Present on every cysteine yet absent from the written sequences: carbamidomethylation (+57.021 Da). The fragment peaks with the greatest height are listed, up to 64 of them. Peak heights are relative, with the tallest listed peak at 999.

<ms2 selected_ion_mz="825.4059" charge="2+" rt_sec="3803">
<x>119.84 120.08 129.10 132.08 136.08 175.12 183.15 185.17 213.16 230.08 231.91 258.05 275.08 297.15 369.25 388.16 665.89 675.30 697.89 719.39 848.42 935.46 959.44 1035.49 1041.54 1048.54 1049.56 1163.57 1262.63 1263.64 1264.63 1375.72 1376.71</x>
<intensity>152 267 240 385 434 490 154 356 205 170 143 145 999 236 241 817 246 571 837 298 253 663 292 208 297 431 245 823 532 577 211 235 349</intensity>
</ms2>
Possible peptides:
1) NCLVDISYSYFLR 0.99
Modified residues: only the fixed ones
Molecular formula: C75H112N18O22S
Calculated mass: 1648.7919 Da
Precursor error: +3.2 ppm
Bond coverage: 7 of 12
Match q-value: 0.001
Protein match: DUF7467 domain-containing protein (CAUS1442_LOCUS12175, A0A7R9X0I8)
Location: 191-203
Taxon: Craspedostauros australis
Observed mass: 1648.797 Da
Stretches of unproven order: N1-C2, Y8-L12
Fragment assignments: 120.08 imm(F) | 136.08 imm(Y) | 175.12 y1 | 185.17 internal LV-CO | 213.16 internal LV | 258.05 b2-NH3 | 275.08 b2 | 388.16 b3 | 848.42 y6 | 935.46 y7 | 1048.54 y8 | 1163.57 y9 | 1262.63 y10 | 1263.64 y10 isotope | 1375.72 y11

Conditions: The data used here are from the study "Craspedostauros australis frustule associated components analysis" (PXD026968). organism=Craspedostauros australis. Proteomic characterization of frustule associated components (FACs) from the fouling diatom Craspedostauros australis, to identify the polypeptide (caFAP1) that forms the cell wall coating. Anion-exchange purified FACs were analysed as gel bands, and the whole urea/DTT cell wall extract was analysed in gel pieces. Sample details: material: frustule (cell wall) extract. Proteins were proteolysed with trypsin. Measured on Q Exactive HF.